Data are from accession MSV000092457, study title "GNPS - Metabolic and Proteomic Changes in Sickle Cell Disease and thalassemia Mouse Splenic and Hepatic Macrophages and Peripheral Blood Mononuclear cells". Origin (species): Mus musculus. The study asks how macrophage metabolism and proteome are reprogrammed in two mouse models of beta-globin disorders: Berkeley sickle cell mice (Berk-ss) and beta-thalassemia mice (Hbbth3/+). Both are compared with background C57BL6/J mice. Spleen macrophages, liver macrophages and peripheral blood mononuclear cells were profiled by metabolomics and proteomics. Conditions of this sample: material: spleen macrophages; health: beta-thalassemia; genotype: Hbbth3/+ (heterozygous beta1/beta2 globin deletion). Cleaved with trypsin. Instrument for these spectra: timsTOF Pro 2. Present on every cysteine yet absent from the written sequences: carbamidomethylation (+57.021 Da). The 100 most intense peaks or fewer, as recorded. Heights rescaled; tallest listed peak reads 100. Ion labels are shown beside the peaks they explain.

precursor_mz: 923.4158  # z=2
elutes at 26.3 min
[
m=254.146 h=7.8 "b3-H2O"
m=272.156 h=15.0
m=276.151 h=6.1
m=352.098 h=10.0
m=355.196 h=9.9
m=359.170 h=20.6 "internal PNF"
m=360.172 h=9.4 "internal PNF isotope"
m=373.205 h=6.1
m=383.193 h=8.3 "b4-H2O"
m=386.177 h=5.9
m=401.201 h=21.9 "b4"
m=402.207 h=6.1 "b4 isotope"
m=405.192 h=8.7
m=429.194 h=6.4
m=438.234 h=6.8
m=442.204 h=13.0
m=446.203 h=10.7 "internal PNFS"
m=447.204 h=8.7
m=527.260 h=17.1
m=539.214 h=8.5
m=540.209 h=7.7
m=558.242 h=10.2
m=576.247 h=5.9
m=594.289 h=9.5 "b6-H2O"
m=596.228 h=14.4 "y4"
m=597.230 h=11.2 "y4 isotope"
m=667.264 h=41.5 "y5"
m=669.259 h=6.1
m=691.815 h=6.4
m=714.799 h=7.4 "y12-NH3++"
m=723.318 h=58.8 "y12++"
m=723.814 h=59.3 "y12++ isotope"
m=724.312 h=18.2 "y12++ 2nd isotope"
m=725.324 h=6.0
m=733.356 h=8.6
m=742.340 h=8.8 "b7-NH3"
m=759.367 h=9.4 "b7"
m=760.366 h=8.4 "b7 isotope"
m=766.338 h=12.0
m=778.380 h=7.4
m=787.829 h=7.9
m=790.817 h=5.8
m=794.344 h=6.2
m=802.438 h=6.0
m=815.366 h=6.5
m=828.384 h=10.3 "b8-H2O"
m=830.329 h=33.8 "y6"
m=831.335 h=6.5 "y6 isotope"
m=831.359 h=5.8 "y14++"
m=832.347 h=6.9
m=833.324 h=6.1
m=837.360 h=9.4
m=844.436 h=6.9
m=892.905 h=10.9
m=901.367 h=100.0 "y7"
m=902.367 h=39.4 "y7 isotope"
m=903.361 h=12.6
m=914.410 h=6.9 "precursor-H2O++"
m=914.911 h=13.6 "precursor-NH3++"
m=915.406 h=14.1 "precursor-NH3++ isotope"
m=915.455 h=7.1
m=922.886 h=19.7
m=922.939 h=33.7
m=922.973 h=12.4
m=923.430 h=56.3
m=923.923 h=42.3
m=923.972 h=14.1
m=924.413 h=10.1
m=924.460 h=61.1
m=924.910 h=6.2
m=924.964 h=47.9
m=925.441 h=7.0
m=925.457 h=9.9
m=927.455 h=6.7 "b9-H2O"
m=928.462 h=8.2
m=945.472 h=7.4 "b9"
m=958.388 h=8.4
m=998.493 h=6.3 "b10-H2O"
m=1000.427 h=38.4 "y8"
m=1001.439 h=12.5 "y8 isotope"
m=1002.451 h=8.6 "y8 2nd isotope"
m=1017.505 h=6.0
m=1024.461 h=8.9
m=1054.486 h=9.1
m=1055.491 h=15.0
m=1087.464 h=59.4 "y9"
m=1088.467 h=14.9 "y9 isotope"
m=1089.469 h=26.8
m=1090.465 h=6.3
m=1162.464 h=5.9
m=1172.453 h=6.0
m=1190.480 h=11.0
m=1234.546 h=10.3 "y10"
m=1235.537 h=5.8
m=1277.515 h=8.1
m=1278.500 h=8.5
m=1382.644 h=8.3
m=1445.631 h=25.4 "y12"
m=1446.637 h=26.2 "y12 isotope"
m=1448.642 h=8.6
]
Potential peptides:
- AISEPNFSVAYANM(ox)CR | secure, 99%
Molecular formula: C78H120N22O26S2
Mass error: -0.8 ppm
Explained intensity: 51%
Bonds covered: 9 of 15
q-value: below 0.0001
Organism: Mus musculus
Precursor neutral mass: 1844.817 Da